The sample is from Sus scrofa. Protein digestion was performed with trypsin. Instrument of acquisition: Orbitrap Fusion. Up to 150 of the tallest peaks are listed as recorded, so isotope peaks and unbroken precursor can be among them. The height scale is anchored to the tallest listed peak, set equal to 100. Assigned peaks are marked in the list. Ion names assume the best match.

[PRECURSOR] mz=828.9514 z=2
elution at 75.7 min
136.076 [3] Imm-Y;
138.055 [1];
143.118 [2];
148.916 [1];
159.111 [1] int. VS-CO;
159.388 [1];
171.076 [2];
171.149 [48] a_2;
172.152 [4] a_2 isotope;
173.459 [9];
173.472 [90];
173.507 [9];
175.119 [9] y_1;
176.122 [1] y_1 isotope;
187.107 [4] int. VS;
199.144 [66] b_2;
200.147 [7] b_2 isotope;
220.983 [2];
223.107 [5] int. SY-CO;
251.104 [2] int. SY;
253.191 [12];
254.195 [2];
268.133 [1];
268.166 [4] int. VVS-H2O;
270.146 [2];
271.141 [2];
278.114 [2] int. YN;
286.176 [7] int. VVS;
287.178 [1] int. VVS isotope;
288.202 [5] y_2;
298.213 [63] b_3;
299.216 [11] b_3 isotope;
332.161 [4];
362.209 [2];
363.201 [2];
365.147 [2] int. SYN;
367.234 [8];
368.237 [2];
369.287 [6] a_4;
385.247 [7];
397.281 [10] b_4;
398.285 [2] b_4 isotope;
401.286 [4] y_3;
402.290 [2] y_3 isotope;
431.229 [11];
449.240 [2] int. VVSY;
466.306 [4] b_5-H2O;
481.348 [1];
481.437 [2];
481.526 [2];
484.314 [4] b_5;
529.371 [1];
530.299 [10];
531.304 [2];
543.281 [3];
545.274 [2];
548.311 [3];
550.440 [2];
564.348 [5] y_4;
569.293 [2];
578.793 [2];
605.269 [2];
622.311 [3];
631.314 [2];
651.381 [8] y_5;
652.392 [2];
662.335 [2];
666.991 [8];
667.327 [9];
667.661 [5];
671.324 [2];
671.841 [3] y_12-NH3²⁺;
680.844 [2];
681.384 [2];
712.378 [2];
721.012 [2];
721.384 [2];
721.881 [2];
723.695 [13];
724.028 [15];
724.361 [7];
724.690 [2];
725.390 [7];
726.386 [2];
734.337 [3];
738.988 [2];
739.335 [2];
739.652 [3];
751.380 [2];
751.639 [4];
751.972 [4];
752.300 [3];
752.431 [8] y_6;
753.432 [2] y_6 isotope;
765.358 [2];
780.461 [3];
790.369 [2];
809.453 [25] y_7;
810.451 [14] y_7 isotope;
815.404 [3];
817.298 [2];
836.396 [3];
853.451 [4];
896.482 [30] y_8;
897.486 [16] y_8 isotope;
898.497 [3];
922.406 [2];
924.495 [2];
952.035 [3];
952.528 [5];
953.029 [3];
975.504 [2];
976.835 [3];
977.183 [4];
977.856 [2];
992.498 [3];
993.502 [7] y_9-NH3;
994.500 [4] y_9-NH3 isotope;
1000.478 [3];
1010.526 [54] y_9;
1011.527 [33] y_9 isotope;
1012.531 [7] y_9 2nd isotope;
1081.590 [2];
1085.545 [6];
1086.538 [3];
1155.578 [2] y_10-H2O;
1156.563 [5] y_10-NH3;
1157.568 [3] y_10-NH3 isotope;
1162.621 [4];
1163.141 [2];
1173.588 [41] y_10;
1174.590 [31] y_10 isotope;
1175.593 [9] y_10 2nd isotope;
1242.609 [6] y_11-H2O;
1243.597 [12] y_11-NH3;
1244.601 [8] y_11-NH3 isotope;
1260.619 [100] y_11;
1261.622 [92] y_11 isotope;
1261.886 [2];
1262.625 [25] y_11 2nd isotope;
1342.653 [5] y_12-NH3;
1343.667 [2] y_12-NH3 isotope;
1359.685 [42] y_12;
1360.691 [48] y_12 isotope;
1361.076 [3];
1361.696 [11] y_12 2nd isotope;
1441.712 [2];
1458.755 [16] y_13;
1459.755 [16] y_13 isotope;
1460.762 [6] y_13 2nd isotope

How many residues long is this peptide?
The peptide is 15 residues long.

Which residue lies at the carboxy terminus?
R, that is, arginine.

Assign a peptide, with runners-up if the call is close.
VVVVSYNSGTSYLIR
ID confidence: near certain, 99%